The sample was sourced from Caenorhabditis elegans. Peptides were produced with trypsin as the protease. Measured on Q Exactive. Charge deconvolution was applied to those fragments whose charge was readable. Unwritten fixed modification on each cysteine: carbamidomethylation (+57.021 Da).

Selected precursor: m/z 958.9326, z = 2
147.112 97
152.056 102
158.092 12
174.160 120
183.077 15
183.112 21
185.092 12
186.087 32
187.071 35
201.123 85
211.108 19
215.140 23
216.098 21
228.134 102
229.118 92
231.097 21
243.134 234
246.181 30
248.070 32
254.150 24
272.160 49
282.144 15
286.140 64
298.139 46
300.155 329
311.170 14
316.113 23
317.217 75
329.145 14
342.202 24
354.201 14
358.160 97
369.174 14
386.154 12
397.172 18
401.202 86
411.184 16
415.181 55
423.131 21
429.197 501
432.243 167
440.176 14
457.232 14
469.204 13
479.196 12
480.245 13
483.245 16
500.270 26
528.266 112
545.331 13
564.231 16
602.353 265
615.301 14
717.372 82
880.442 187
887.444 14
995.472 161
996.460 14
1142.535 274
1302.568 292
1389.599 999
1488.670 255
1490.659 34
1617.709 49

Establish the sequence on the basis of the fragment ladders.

The 2+ precursor ion, m/z 958.9326, has neutral mass 1915.851 Da.

y series | from C-terminus | start H2O + H+ (19.018):
y1 147.112: +128.094 = K
y2 246.181: +99.069 = V
y3 317.217: +71.036 = A
y4 432.243: +115.026 = D
y5 545.331: +113.088 = L/I
y6 602.353: +57.022 = G
y7 717.372: +115.019 = D
y8 880.442: +163.070 = Y
y9 995.472: +115.030 = D
y10 1142.535: +147.063 = F
y11 1302.568: +160.033 = C(+57.02)
y12 1389.599: +87.031 = S
y13 1488.670: +99.071 = V
y14 1617.709: +129.039 = E
Last y ion to whole peptide (MH+): 299.15 = a mass that would fit L/I + W

From the N-terminus, the b series, with one proton (1.007) as its origin:
b ion 187.071: +186.064 = a mass that would fit W, or A + D, or E + G
b ion 300.155: +113.084 = L/I
b ion 429.197: +129.042 = E
b ion 528.266: +99.069 = V
b ion 615.301: +87.035 = S

Reading, N- to C-terminus: <186.064>LEVSCFDYDGLDAVK (unresolved stretches are given as masses). Leu and Ile weigh the same, so both are written L.

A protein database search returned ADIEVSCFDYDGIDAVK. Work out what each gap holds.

186.064: AD, 186.064 by calculation
Calculated mass 1915.851 Da; observed 1915.851 Da.

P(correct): 0.99
Assigned peaks: {"y1": 147.112, "y2": 246.181, "y3": 317.217, "y4": 432.243, "y5": 545.331, "y6": 602.353, "y7": 717.372, "y8": 880.442, "y9": 995.472, "y10": 1142.535, "y11": 1302.568, "y12": 1389.599, "y13": 1488.670, "y14": 1617.709, "b2": 187.071, "b3": 300.155, "b4": 429.197, "b5": 528.266, "b6": 615.301, "b3-H2O": 282.144, "b4-H2O": 411.184, "a3": 272.160, "a4": 401.202, "a5": 500.270, "int DI-CO": 201.123, "int IE-CO": 215.140, "int DI": 229.118, "int IE": 243.134, "int SC": 248.070, "int DGI": 286.140, "int IEV": 342.202, "int DIE": 358.160, "int CFD": 423.131, "int DIEV": 457.232}